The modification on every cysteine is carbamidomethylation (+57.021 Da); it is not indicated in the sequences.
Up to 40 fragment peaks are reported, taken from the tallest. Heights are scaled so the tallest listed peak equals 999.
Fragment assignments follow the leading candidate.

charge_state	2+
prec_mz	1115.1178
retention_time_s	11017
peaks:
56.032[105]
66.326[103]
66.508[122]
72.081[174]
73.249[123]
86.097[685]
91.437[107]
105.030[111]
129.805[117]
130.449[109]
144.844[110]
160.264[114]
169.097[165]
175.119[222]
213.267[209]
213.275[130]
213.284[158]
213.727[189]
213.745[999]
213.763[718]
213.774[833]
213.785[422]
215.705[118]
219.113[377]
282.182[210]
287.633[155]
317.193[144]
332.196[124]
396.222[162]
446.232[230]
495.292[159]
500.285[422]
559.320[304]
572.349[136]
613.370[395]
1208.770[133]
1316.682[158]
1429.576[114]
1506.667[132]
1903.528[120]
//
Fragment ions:
y1 +R: 175.119
y3 +AA: 317.193
y4 +E: 446.232
y5 +L: 559.320
b2 +FA: 219.113
b3 +I: 332.196
b5 +PA: 500.285
b6 +I: 613.370
int AIP: 282.182
int PAIN: 396.222
int PAINV: 495.292
immonium V: 72.081
immonium L/I: 86.097
Shortlist: {"FAIPAINVTSSSVVNAVLEAAR": "highly likely, 90%"}
Elemental formula: C99H165N27O31
Theoretical neutral mass: 2228.2165 Da
Precursor mass error: +2.0 ppm
Explained intensity: 38%
Bonds covered: 8 of 21
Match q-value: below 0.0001
Protein match: Fructose-bisphosphate aldolase (CNAG_06770, J9VI18)
Order not fixed by the main ion series: F1-A2, P4-A5, N7-V17

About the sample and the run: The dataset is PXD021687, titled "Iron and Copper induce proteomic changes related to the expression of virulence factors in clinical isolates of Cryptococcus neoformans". Sample from Cryptococcus neoformans VNI. The sample: strain: clinical isolate 2807 (VNI); material: cytoplasmic protein extract of yeast cells; medium: minimal medium. Peptides were produced with trypsin as the protease. Acquisition instrument: Q Exactive HF.